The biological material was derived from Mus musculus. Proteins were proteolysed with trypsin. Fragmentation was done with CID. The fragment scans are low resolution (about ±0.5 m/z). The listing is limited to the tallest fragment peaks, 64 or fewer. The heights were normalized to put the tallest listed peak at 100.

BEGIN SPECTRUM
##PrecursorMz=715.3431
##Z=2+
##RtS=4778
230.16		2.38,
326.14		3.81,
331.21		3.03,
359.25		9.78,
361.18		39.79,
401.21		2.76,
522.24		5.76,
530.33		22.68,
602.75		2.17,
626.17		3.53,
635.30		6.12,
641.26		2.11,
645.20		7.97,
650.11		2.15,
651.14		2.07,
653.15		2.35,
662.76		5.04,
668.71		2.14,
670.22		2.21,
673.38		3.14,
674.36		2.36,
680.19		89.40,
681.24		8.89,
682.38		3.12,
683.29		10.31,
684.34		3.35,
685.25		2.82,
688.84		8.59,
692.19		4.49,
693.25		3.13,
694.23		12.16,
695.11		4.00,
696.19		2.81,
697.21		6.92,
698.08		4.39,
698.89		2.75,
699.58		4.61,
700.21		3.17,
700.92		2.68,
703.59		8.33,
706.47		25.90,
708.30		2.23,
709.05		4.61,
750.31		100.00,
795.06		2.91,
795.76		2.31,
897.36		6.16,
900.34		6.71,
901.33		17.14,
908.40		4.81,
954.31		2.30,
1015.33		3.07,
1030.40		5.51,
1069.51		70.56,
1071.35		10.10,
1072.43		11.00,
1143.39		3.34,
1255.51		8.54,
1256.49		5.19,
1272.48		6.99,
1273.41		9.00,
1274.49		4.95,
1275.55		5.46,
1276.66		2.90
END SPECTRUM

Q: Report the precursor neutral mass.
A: 1428.672 Da, the result of (m/z minus 1.00728) times 2.

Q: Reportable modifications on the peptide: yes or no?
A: Yes. Reportable: a TMT 6/10/11-plex tag on the N-terminus.

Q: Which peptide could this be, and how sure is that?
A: [TMT6plex]-EYLDFGDGER (firm)

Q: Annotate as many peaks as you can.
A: 331.21 -> a1 | 359.25 -> b1 | 361.18 -> y3 | 522.24 -> b2 | 635.30 -> b3 | 680.19 -> y6 | 681.24 -> y6 M+1 | 706.47 -> parent-H2O^2+ | 750.31 -> b4 | 897.36 -> b5 | 908.40 -> y8 | 954.31 -> b6 | 1069.51 -> b7 | 1071.35 -> y9 | 1255.51 -> b9 | 1256.49 -> b9 M+1

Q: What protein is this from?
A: Sine oculis-binding protein homolog (Sobp, Q0P5V2), residues 236 to 245.